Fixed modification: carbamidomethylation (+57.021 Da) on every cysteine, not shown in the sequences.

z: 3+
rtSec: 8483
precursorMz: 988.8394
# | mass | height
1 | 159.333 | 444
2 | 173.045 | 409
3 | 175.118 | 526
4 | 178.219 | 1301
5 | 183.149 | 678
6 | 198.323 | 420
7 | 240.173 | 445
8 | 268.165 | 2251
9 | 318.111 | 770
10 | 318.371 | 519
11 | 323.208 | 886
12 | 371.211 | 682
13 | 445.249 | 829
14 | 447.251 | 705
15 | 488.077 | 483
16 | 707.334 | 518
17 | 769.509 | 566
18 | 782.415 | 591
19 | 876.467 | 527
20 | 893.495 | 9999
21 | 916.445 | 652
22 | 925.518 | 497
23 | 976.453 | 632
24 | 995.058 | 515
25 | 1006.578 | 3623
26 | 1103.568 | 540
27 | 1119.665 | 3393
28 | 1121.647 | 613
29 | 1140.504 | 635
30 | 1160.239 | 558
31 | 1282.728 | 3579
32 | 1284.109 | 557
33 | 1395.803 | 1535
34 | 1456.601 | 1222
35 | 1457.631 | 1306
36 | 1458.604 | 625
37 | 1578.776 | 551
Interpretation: GPLMVNSNYYAMDLLYILPTHIQAAR - probable, 90%
Modifications: none
Matched intensity: 67%
Source protein: Carnitine O-palmitoyltransferase 1, liver isoform (CPT1A, P50416)
Peak assignments: 175.118 is y1, 240.173 is a3, 268.165 is b3, 318.111 is internal-AMD, 445.249 is y4, 447.251 is y8 2+, 876.467 is y8-NH3, 893.495 is y8, 976.453 is b9, 1006.578 is y9, 1119.665 is y10, 1282.728 is y11, 1395.803 is y12, 1456.601 is b13

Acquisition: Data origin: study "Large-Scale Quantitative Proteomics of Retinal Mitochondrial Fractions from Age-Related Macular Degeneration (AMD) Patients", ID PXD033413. Biological source: Homo sapiens. The sample: material: retinal pigment epithelium, organelle-enriched fraction; clinical group: early AMD (Minnesota Grading System stage 2). The enzyme used for digestion was trypsin. MS used: Orbitrap Fusion Lumos.